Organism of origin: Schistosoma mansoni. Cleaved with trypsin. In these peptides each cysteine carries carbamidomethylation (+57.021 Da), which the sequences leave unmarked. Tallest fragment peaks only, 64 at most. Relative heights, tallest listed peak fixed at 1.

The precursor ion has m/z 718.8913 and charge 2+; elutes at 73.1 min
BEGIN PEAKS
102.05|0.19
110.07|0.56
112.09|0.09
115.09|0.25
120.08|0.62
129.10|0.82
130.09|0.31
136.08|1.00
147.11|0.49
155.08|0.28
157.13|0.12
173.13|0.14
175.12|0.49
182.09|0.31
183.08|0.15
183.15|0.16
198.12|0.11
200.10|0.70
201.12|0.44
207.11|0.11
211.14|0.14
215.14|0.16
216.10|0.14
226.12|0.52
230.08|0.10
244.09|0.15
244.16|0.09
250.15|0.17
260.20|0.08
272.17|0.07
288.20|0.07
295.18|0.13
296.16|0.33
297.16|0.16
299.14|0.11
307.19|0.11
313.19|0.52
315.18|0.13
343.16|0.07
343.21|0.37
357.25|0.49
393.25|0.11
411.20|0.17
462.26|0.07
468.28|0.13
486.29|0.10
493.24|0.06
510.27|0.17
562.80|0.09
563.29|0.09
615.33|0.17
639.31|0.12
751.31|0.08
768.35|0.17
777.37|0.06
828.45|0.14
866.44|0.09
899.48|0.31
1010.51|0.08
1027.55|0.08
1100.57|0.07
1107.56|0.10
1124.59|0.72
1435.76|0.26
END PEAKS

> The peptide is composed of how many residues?
The peptide has 13 residues.

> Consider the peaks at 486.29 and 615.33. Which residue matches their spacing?
The gap is 129.04, which matches glutamate (E), residue mass 129.04.

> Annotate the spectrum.
y1 +K 147.11 | y2 +L 260.20 | y3 +P 357.25 | y4 +E 486.29 | y5 +E 615.33 | y7 +NV 828.45 | y8 +A 899.48 | y9 +Q 1027.55 | y10 +P 1124.59 | y10++ 562.80 | b2 +QA 200.10 | b3 +L 313.19 | y1-H2O 129.10 | y1-NH3 130.09 | y4-H2O 468.28 | y9-NH3 1010.51 | y10-NH3 1107.56 | b2-H2O 182.09 | b2-NH3 183.08 | b3-H2O 295.18 | b3-NH3 296.16 | PQA internal 297.16 | NVE internal 343.16 | PQAN internal 411.20 | PQANV internal 510.27 | PQANVE internal 639.31 | E immonium 102.05

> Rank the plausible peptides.
QALPQANVEEPLK, secure, 99%

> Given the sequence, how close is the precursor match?
Error in ppm: +0.7 (calculated m/z 718.8908).

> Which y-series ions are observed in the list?
y1, y2, y3, y4, y5, y7, y8, y9 and y10.

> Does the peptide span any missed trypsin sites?
None.

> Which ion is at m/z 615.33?
The peak at m/z 615.33 belongs to y5, i.e. the last 5 residues (EEPLK), charge 1+.